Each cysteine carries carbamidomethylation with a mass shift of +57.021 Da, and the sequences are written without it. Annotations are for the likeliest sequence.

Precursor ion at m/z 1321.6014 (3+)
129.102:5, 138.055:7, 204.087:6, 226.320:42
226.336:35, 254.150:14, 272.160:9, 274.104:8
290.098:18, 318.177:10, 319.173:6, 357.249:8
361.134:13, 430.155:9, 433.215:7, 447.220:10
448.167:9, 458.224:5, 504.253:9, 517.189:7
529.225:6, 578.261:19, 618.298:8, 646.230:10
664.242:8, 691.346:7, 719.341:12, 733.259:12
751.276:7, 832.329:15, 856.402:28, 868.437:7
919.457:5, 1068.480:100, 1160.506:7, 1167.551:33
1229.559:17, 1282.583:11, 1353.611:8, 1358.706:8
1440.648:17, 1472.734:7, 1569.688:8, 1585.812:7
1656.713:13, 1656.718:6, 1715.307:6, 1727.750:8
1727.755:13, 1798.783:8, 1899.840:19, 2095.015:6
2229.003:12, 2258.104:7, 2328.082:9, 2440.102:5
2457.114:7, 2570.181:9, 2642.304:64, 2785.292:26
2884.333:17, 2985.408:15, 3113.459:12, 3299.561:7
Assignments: 319.173 y3, 433.215 y4, 504.253 y5, 618.298 y6, 719.341 y7, 856.402 y8, 1068.480 y10, 1167.551 y11, 1282.583 y12, 1353.611 y13, 1440.648 y14, 1569.688 y15, 1656.718 y16, 1727.755 y17, 1798.783 y18, 1899.840 y19, 2229.003 y22, 2328.082 y23, 2457.114 y24, 2570.181 y25, 2785.292 y27, 2884.333 y28, 2985.408 y29, 3113.459 y30, 3299.561 y32, 290.098 b3, 361.134 b4, 448.167 b5, 664.242 b7, 751.276 b8, 2440.102 y24-NH3, 430.155 b5-H2O, 517.189 b6-H2O, 646.230 b7-H2O, 733.259 b8-H2O, 832.329 b9-H2O, 1160.506 b12-H2O, 274.104 internal SDA, 458.224 internal SQIE
Leading candidate: SSDASSESVQTVSQIEVESLTAASESADVPDHTNANSGR
Estimated confidence: near certain
Also possible: none found
Modifications: none
Molecular formula: C158H256N48O71
Bond coverage: 29 of 38
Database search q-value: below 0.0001
From protein: Oxidation resistance protein 1 (Oxr1, Q4V8B0)
Taxon: Rattus norvegicus
Neutral mass: 3961.782 Da

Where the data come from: The sample under study is from Rattus norvegicus. Conditions of this sample: strain: Brown Norway; material: visual cortex; treatment: orchiectomy. The digest was prepared with trypsin. The peptides were measured on Orbitrap Exploris 480.